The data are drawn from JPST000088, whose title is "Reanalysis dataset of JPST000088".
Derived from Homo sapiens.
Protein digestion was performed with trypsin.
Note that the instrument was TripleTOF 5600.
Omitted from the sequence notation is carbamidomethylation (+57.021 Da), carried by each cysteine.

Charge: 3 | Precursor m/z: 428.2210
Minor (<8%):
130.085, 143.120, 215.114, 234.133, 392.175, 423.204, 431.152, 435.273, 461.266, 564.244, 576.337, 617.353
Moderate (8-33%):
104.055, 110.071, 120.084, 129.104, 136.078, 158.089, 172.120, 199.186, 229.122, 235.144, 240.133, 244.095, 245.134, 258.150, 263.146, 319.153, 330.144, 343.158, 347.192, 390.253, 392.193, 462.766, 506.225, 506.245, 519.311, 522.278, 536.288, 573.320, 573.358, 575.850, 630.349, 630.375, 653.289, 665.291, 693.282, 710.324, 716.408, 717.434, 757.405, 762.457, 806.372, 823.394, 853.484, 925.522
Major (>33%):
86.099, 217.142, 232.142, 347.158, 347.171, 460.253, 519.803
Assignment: YVENFGLIDGR - firm, 99%
Modifications: none; Chemical formula: C58H87N15O18; Share of listed intensity explained: 44%; Bond coverage: 7 of 10; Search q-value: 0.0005; Protein match: Signal peptidase complex subunit 2 (SPCS2, Q15005); Order not fixed by the main ion series: Y1-E3, G10-R11
Peak identities: 460.253 (y4+); 232.142 (y2+); 347.171 (y3+); 86.099 (Imm-L/I); 235.144 (a2+); 630.349 (y6+); 136.078 (Imm-Y); 710.324 (b6+); 506.225 (b4+); 806.372 (b7-NH3+); 823.394 (b7+); 693.282 (b6-NH3+); 653.289 (b5+); 244.095 (internal EN); 330.144 (y3-NH3+); 343.158 (internal VEN); 215.114 (y2-NH3+); 392.175 (b3+)